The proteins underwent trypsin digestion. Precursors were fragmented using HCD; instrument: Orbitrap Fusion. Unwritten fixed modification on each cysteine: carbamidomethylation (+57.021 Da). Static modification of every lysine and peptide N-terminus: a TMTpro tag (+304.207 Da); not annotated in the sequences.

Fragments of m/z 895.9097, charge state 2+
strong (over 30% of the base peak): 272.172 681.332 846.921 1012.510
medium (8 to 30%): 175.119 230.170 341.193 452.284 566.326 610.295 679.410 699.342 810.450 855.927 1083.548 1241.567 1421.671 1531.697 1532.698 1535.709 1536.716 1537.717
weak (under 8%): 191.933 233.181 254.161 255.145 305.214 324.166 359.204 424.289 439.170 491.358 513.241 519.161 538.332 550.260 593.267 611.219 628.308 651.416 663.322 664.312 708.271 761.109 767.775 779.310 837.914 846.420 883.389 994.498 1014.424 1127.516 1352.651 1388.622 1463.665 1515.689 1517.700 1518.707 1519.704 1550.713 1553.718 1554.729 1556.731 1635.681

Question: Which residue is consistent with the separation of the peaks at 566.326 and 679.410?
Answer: A difference of 113.084 is observed; it matches leucine or isoleucine (L/I), residue mass 113.084.

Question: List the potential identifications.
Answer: FNLMSDAPGDS(ph)PR
Estimated probability: 99%
Runners-up: none in contention

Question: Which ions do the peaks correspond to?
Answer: 175.12 y1, 272.17 y2, 439.17 y3, 611.22 y5, 708.27 y6, 779.31 y7, 452.28 b1, 566.33 b2, 679.41 b3, 810.45 b4, 1012.51 b6, 1083.55 b7, 1352.65 b10, 254.16 y2-H2O, 255.15 y2-NH3, 341.19 y3-H3PO4, 513.24 y5-H3PO4, 610.30 y6-H3PO4, 681.33 y7-H3PO4, 883.39 y9-H3PO4, 1014.42 y10-H3PO4, 1127.52 y11-H3PO4, 1241.57 y12-H3PO4, 994.50 b6-H2O, 1421.67 b11-H3PO4, 424.29 a1, 538.33 a2, 651.42 a3, 846.92 prec-H3PO4++, 305.21 cleaved tag

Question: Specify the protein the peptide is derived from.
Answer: Protocadherin 1 (Pcdh1, F7BJK1), residues 778 to 790.